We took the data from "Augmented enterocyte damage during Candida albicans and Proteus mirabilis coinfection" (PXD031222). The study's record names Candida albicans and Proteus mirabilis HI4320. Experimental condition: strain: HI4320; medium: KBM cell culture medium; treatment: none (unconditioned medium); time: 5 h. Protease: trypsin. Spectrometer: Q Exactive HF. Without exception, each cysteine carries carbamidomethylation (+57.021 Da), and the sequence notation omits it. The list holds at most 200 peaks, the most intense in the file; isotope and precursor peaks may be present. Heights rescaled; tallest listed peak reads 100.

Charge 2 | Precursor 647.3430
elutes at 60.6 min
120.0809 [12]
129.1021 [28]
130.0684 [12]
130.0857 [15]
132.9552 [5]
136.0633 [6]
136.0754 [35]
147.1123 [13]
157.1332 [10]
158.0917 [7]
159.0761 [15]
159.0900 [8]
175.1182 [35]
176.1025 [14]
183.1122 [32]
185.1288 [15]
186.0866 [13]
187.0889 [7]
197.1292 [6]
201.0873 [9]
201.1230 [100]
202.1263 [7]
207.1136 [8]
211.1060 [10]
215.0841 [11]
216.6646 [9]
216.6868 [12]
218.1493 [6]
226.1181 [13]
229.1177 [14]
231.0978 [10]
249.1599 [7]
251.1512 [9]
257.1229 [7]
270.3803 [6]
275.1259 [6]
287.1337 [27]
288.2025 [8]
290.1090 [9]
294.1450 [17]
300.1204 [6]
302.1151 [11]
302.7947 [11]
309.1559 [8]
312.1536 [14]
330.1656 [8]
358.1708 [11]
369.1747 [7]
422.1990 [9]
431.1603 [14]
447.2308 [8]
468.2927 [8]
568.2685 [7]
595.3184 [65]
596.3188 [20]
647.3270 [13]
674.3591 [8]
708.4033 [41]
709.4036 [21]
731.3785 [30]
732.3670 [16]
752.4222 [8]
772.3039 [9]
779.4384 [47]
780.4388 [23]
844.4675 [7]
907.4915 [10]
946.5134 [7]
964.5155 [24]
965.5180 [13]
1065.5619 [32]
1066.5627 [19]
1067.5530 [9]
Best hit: EVTGQAIGSYIR (very high)
Formula: C56H92N16O19; Theoretical neutral mass: 1292.6725 Da; Error: -0.8 ppm; Share of listed intensity explained: 57%; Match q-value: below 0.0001; Source protein: Right origin-binding protein (rob, B4EY53); Organism: Proteus mirabilis; Residues the ladder does not order: E1-V2, G8-Y10
Peak labels:
136.08  imm(Y)
158.09  y1-17
159.08  internal-TG
175.12  y1
186.09  internal-GQ
201.12  a2
202.13  a2 13C
211.11  b2-18
229.12  b2
257.12  internal-GQA
287.13  internal-TGQ
288.20  y2
312.15  b3-18
330.17  b3
358.17  internal-TGQA
369.17  b4-18
568.27  b6-18
595.32  y5
596.32  y5 13C
708.40  y6
709.40  y6 13C
779.44  y7
780.44  y7 13C
907.49  y8
946.51  y9-18
964.52  y9
965.52  y9 13C
1065.56  y10
1066.56  y10 13C
Probably co-isolated: ALM(ox)HGDMPQTIGGGIGQSR/3 at m/z 647.98, with b2 185.13, y4 447.23, y7 674.36, y8 731.38, b7 772.30